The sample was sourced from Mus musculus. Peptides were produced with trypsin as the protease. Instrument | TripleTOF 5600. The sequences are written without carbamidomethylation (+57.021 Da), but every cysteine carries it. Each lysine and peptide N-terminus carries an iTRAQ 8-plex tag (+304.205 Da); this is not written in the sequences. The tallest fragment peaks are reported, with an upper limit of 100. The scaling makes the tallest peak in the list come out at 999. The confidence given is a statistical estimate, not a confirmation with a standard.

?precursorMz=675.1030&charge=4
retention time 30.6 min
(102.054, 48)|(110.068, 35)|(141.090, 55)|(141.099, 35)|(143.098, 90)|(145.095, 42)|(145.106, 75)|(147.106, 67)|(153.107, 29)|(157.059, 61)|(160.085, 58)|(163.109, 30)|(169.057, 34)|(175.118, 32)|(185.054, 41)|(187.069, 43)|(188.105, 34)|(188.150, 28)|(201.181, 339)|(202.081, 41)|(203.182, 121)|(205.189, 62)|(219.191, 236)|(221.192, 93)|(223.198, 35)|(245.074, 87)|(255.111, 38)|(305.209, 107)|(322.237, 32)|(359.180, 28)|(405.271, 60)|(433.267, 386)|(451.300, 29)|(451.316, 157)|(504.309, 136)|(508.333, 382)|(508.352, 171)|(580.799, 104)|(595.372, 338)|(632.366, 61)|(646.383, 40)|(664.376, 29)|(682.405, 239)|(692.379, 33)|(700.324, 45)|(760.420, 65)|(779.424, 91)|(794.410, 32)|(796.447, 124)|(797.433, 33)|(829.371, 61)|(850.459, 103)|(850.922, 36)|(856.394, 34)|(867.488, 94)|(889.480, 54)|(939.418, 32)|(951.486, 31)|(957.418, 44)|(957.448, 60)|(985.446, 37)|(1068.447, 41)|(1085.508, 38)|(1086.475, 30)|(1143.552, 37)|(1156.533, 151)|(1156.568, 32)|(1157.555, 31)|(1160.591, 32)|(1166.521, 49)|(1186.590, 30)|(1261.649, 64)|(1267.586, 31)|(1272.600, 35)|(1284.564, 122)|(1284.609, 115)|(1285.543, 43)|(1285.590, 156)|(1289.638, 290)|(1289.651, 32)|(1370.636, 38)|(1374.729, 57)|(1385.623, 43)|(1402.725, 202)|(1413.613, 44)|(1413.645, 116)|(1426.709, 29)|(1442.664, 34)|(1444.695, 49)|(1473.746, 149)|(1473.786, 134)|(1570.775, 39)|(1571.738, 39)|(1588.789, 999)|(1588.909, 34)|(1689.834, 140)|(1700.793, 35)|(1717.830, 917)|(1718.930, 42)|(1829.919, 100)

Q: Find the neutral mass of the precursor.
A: 2696.383 Da, which is the difference m/z − 1.00728 multiplied by 4.

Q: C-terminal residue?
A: Lysine (K).

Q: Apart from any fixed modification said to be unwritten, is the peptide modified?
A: None to report.

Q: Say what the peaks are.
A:
451.316  y1
508.333  y2
595.372  y3
682.405  y4
796.447  y5
867.488  y6
433.267  b1
504.309  b2
632.366  b3
760.420  b4
889.480  b5
1160.591  b7
580.799  b7^2+
1289.638  b8
1402.725  b9
1473.746  b10
1588.789  b11
1717.830  b12
951.486  b14^2+
779.424  y5-NH3
850.459  y6-NH3
1143.552  b7-NH3
1272.600  b8-NH3
1570.775  b11-H2O
1571.738  b11-NH3
1700.793  b12-NH3
850.922  b12-NH3^2+
405.271  a1
1261.649  a8
1374.729  a9
1689.834  a12
202.081  internal NS
102.054  imm. E

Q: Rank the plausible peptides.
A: QAQQERDELADEIANSSGK (confidence 99%)

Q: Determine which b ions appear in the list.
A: b1, b2, b3, b4, b5, b7, b8, b9, b10, b11, b12 and b14.